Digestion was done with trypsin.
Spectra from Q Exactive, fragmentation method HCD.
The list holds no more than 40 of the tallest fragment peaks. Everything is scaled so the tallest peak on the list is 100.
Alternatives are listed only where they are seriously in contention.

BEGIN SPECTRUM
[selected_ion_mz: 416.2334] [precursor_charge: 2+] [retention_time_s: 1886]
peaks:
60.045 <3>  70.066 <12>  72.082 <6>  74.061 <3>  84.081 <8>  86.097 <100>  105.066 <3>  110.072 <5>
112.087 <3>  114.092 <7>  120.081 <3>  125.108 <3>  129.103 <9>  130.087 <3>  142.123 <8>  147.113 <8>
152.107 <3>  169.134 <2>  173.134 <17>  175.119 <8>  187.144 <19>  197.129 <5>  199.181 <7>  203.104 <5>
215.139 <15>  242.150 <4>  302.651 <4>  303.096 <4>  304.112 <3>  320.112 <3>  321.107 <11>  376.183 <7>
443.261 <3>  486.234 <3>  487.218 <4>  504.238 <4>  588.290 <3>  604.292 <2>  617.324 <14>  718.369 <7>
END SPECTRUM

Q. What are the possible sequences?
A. LTLQNDK (secure, 99%)

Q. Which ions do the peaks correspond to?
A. 74.06 T immonium; 84.08 K-NH3 immonium; 86.10 L/I immonium; 129.10 y1-H2O; 130.09 y1-NH3; 147.11 y1; 187.14 a2; 197.13 b2-H2O; 215.14 b2; 242.15 internal LQ; 376.18 y3; 486.23 y4-H2O; 487.22 y4-NH3; 504.24 y4; 617.32 y5; 718.37 y6

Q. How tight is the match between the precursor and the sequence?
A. The theoretical value, m/z 416.2322, yields a relative error of +3.0 ppm.